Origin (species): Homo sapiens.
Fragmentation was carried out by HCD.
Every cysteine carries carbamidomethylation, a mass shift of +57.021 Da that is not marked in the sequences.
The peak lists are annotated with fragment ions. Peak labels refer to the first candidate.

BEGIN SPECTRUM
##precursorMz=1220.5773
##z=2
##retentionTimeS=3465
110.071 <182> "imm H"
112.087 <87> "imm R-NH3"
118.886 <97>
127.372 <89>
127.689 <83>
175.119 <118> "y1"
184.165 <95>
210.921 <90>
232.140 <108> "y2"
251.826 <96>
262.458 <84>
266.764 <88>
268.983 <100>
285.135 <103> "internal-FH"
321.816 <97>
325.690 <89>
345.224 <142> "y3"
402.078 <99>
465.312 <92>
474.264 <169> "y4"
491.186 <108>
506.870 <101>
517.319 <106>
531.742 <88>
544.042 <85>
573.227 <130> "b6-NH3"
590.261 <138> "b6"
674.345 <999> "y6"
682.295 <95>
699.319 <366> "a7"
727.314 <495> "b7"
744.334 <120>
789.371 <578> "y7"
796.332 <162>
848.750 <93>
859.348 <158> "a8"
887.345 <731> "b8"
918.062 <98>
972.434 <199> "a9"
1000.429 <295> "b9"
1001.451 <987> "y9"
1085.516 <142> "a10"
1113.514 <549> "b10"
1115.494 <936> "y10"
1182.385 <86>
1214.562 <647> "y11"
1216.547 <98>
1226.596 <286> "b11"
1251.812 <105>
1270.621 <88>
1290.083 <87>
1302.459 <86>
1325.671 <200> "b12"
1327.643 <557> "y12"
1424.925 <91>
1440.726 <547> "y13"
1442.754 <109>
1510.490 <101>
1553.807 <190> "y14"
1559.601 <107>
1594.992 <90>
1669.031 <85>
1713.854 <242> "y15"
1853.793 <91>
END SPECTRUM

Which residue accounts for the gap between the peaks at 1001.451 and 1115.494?
A difference of 114.043 is observed; it matches asparagine (N), residue mass 114.043.

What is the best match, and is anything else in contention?
VGDGNFHCILLVNPDDAEELGR, probability 99%